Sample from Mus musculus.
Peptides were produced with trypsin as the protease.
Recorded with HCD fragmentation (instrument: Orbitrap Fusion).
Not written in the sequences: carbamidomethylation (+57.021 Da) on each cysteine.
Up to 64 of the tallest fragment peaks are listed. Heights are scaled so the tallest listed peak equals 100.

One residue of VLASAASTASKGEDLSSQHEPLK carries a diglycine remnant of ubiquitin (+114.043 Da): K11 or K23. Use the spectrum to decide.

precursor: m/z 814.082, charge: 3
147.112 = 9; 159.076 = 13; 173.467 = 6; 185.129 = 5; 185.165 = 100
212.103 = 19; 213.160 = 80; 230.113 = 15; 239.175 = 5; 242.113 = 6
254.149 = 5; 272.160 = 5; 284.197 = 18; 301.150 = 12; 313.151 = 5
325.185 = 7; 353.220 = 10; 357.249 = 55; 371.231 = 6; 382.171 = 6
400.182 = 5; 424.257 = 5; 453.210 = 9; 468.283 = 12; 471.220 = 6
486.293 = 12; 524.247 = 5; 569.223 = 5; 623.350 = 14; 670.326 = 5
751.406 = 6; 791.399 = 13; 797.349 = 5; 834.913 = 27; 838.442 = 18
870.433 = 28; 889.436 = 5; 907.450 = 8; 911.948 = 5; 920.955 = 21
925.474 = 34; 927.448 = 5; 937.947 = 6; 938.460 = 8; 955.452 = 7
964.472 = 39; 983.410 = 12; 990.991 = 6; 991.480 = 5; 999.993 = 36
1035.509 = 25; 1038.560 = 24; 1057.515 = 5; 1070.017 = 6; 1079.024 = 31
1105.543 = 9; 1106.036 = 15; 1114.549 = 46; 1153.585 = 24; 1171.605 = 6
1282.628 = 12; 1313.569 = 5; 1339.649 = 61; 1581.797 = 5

site: K11 | peptide: VLASAASTASK(gg)GEDLSSQHEPLK. Agreement with y3 at 357.249, y8 at 925.474 and y12 at 1339.649 is found for K11 but not for K23.

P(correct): 0.99
Labelled peaks: 147.112 -> y1 +K; 357.249 -> y3 +PL; 486.293 -> y4 +E; 623.350 -> y5 +H; 751.406 -> y6 +Q; 838.442 -> y7 +S; 925.474 -> y8 +S; 1038.560 -> y9 +L; 1153.585 -> y10 +D; 1282.628 -> y11 +E; 1339.649 -> y12 +G; 670.326 -> y12²⁺; 1581.797 -> y13 +K(gg); 791.399 -> y13²⁺; 834.913 -> y14²⁺ +S; 870.433 -> y15²⁺ +A; 920.955 -> y16²⁺ +T; 964.472 -> y17²⁺ +S; 999.993 -> y18²⁺ +A; 1035.509 -> y19²⁺ +A; 1079.024 -> y20²⁺ +S; 1114.549 -> y21²⁺ +A; 213.160 -> b2 +VL; 284.197 -> b3 +A; 371.231 -> b4 +S; 468.283 -> y4-H2O; 911.948 -> y16-H2O²⁺; 990.991 -> y18-H2O²⁺; 991.480 -> y18-NH3²⁺; 1070.017 -> y20-H2O²⁺; 1105.543 -> y21-H2O²⁺; 1106.036 -> y21-NH3²⁺; 353.220 -> b4-H2O; 424.257 -> b5-H2O; 185.165 -> a2; 159.076 -> int. AS; 185.129 -> int. LA; 212.103 -> int. ASA-H2O; 230.113 -> int. ASA; 254.149 -> int. LAS-H2O; 272.160 -> int. LAS; 301.150 -> int. ASAA